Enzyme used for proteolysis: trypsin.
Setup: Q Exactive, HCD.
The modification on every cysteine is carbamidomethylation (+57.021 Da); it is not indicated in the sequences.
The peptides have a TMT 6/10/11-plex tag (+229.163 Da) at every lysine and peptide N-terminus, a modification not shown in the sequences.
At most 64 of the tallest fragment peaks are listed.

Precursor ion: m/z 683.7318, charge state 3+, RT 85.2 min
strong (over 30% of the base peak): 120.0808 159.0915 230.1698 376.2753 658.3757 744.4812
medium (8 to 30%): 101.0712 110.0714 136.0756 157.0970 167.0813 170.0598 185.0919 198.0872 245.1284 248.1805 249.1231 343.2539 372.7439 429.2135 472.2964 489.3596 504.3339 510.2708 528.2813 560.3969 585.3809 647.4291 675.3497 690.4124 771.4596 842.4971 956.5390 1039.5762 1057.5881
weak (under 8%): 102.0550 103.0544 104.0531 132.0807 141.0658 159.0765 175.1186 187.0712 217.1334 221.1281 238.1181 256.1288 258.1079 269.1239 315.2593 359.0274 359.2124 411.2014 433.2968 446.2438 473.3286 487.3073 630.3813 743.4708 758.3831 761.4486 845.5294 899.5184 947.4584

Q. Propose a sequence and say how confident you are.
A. LEWIAGGTFTPSALK
Assignment confidence: 99%

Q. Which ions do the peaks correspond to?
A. immonium E 102.0550; immonium F 120.0808; int(GT-H2O) 141.0658; int(PS-CO) 157.0970; int(GT) 159.0765; immonium W 159.0915; int(PS-H2O) 167.0813; int(PS) 185.0919; int(TF-CO) 221.1281; whole tag 230.1698; int(PSA-H2O) 238.1181; int(TF) 249.1231; int(PSA) 256.1288; a1 315.2593; b1 343.2539; y5++ 372.7439; y1 376.2753; int(EWI-H2O) 411.2014; int(EWI) 429.2135; b2 472.2964; y2 489.3596; y3 560.3969; a3 630.3813; y4 647.4291; b3 658.3757; y5 744.4812; b4 771.4596; b5 842.4971; y6 845.5294; b6 899.5184; b7 956.5390; b8-H2O 1039.5762; b8 1057.5881

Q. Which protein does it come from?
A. Collagen alpha-2(VI) chain (COL6A2, A0A669DD31), residues 715 to 729.

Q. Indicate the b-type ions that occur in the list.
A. b1, b2, b3, b4, b5, b6, b7 and b8.

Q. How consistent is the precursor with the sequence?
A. The mass error is +1.2 ppm, as the calculated m/z is 683.7310.